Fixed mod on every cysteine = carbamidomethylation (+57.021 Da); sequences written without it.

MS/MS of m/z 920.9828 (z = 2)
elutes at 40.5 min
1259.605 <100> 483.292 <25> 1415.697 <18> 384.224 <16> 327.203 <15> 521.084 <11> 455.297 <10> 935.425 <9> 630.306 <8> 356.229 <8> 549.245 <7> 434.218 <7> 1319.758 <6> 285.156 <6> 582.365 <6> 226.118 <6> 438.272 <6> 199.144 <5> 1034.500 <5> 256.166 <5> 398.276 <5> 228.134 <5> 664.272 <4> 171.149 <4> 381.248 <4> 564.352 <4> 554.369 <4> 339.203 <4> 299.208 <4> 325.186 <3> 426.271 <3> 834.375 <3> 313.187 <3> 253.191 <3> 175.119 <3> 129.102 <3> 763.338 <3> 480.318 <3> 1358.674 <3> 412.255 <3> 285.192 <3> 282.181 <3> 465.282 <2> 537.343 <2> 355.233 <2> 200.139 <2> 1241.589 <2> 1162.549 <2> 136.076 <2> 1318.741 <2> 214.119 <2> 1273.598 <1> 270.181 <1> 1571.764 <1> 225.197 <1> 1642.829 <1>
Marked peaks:
* 171.149 = a2
* 175.119 = y1
* 199.144 = b2
* 200.139 = int QV-CO
* 214.119 = int GVG
* 226.118 = int PQ
* 228.134 = int QV
* 256.166 = int VGV
* 270.181 = b3
* 285.156 = int AGVG
* 299.208 = a4
* 313.187 = int GVGV
* 325.186 = int VPQ
* 327.203 = b4
* 398.276 = a5
* 426.271 = b5
* 434.218 = y3
* 455.297 = a6
* 465.282 = b6-H2O
* 483.292 = b6
* 549.245 = y4
* 554.369 = a7
* 564.352 = b7-H2O
* 582.365 = b7
* 630.306 = y11++
* 664.272 = y5
* 763.338 = y6
* 834.375 = y7
* 935.425 = y8
* 1034.500 = y9
* 1162.549 = y10
* 1241.589 = y11-H2O
* 1259.605 = y11
* 1358.674 = y12
* 1415.697 = y13
* 1642.829 = y16
Peptide: VVAGVGVPQVTAVDDCVR (confidence 99%)
Elemental formula: C78H133N23O26S
Theoretical neutral mass: 1839.9513 Da
Matched intensity: 78%
Backbone bonds with an ion: 15 of 17
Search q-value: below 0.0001
Protein: Inosine-5'-monophosphate dehydrogenase (guaB, Q1D5W4)
Protein's organism: Myxococcus xanthus
Measured neutral mass: 1839.951 Da

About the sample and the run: The sample derives from Myxococcus xanthus DK 1622. Sample details: strain: DK1622 derivative. Protein digestion was performed with trypsin. The peptides were measured on Q Exactive.